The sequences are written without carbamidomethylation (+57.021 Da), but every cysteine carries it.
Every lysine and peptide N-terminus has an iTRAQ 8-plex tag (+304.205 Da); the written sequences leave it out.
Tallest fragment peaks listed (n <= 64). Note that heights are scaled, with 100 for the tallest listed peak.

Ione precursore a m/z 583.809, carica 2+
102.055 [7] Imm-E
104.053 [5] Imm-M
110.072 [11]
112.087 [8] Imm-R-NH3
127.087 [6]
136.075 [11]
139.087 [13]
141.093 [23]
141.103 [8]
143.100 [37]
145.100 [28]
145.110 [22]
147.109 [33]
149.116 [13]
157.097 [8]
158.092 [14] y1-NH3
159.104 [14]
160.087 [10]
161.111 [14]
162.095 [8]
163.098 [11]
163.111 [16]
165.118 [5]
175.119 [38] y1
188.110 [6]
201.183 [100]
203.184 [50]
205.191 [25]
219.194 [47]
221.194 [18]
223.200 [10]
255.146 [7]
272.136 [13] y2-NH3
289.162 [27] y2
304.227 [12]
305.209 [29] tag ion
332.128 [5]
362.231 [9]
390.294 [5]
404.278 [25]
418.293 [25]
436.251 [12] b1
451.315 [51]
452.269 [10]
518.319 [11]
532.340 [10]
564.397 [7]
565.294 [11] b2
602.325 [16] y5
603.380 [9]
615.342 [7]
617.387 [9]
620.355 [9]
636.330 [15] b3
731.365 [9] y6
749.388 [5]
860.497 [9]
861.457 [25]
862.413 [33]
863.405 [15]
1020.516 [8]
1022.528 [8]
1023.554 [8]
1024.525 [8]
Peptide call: MEALENR
Estimated probability: 0.90
Mods: only the fixed ones
Molecular formula: C41[13C]7H83N14[15N]O16S
Calculated monoisotopic mass: 1165.6068 Da
Share of listed intensity explained: 19%
Bond coverage: 5 of 6
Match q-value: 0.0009
Organism: Homo sapiens
Order taken from the database: L4-E5

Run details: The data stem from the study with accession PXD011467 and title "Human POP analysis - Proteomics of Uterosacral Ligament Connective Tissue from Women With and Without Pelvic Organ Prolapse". Sample organism: Homo sapiens. The peptides result from digestion with trypsin. Source instrument: Q Exactive.